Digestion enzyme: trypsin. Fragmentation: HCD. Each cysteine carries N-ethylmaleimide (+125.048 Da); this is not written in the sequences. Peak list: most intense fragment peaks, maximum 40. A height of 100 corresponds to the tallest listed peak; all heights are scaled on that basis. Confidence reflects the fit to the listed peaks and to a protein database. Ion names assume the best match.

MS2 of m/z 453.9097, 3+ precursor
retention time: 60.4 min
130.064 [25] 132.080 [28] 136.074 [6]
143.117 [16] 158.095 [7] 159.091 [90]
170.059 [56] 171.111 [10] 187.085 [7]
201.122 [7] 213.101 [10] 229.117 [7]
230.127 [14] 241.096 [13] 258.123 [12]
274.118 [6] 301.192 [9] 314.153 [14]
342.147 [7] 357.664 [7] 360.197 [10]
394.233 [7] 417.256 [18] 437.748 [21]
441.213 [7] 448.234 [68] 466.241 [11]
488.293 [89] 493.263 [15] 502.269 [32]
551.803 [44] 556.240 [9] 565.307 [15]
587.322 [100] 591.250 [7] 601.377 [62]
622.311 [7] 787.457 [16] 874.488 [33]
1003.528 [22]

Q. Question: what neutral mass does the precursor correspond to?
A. In daltons, 1358.707, from (m/z − 1.00728) × 3.

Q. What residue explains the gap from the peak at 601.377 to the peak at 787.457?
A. Gap of 186.080 observed, consistent with residue mass 186.079 for tryptophan (W).

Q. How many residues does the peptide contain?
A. 11 amino acid residues.

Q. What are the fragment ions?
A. 143.12 internal AV-CO; 159.09 imm(W); 171.11 internal AV; 201.12 internal VE-CO; 229.12 internal VE; 230.13 a2; 258.12 b2; 274.12 internal SW; 301.19 y5++; 394.23 y6++; 417.26 y3; 437.75 y7++; 448.23 p-NH3+++; 488.29 y4; 493.26 y8-H2O++; 502.27 y8++; 551.80 y9++; 587.32 y10++; 601.38 y5; 787.46 y6; 874.49 y7; 1003.53 y8

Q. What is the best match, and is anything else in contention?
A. WAVESWLANRK (confidence 99%)